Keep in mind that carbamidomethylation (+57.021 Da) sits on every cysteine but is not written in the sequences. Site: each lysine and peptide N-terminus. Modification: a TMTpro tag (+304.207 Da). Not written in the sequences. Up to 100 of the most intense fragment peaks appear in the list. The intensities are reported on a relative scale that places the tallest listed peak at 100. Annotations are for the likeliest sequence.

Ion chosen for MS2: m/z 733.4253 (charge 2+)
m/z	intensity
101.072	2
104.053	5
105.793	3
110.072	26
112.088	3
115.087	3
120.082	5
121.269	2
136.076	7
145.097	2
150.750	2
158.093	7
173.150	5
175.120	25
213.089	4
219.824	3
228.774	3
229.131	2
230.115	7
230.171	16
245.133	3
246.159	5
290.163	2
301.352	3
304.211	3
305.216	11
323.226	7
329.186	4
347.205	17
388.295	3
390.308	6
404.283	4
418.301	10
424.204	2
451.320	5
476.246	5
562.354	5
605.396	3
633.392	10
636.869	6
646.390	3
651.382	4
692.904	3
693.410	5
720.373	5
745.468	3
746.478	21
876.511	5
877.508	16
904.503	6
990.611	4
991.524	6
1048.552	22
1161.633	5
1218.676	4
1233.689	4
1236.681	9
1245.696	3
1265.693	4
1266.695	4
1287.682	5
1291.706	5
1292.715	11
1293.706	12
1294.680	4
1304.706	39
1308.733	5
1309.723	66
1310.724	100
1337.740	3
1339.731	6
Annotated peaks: 175.12 y1; 246.16 y2; 347.21 y3; 476.25 y4; 720.37 y6; 904.50 y8; 991.52 y9; 1048.55 y10; 418.30 b1; 562.35 b3; 633.39 b4; 746.48 b5; 877.51 b6; 990.61 b7; 158.09 y1-NH3; 229.13 y2-NH3; 390.31 a1; 605.40 a4; 329.19 int(GSAL); 104.05 M immonium; 112.09 R-NH3 immonium; 305.22 tag ion
Proposed sequence: IGSALMIETAR (0.99)
Formula: C57[13C]7H113N15[15N]2O19S; Theoretical neutral mass: 1464.8295 Da; Precursor mass error: +4.5 ppm; From protein: Calcium-independent phospholipase A2-gamma (Pnpla8, Q8K1N1); Order not fixed by the main ion series: none

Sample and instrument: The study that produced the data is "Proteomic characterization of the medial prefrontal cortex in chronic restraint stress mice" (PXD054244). The sample under study is from Mus musculus. Enzyme: trypsin. Tandem mass spectra were obtained on Orbitrap Fusion Lumos.